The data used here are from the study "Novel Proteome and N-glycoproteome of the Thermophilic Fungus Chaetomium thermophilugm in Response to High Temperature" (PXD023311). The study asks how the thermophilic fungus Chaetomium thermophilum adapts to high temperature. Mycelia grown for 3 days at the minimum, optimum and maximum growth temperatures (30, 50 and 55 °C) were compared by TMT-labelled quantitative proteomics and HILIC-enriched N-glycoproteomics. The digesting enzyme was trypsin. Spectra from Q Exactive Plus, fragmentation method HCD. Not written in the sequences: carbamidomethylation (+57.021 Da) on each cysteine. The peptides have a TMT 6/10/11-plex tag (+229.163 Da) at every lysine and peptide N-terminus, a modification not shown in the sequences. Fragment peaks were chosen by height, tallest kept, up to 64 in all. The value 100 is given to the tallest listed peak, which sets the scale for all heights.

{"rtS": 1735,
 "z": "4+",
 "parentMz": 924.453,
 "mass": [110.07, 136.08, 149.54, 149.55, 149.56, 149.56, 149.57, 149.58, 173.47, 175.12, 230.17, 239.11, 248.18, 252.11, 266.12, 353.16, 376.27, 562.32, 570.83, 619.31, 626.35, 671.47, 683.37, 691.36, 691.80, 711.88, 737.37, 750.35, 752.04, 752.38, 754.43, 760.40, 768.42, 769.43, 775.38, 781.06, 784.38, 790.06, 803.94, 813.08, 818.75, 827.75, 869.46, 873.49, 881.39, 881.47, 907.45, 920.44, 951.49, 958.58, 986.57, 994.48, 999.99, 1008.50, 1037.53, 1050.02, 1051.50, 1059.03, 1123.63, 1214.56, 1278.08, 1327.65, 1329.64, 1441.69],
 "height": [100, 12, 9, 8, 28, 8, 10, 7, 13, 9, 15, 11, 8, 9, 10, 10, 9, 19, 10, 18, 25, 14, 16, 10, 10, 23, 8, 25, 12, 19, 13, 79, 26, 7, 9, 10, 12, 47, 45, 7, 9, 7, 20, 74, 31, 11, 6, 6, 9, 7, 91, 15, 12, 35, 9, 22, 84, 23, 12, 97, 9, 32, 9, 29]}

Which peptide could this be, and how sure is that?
{"TVNTDLIHQNGLAMYDTHNIYGLMMSQQTR": 0.99}

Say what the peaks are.
* 110.07 = imm. H
* 136.08 = imm. Y
* 175.12 = y1
* 230.17 = tag ion
* 239.11 = internal-TH
* 252.11 = internal-HN
* 266.12 = internal-HQ
* 353.16 = internal-THN
* 562.32 = b8++
* 619.31 = y5
* 626.35 = b9++
* 683.37 = b10++
* 711.88 = b11++
* 750.35 = y6
* 752.04 = b18+++
* 752.38 = b18+++ 13C
* 760.40 = b5
* 768.42 = b12++
* 790.06 = b19+++
* 803.94 = b13++
* 827.75 = b20+++
* 869.46 = b14++
* 873.49 = b6
* 881.39 = y7
* 958.58 = a7
* 986.57 = b7
* 994.48 = y8
* 999.99 = b16-NH3++
* 1008.50 = b16++
* 1050.02 = b17-H2O++
* 1051.50 = y9
* 1059.03 = b17++
* 1123.63 = b8
* 1214.56 = y10
* 1278.08 = y22-NH3++
* 1327.65 = y11
* 1441.69 = y12

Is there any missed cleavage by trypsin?
Missed sites: 0.

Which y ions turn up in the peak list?
y1, y5, y6, y7, y8, y9, y10, y11 and y12.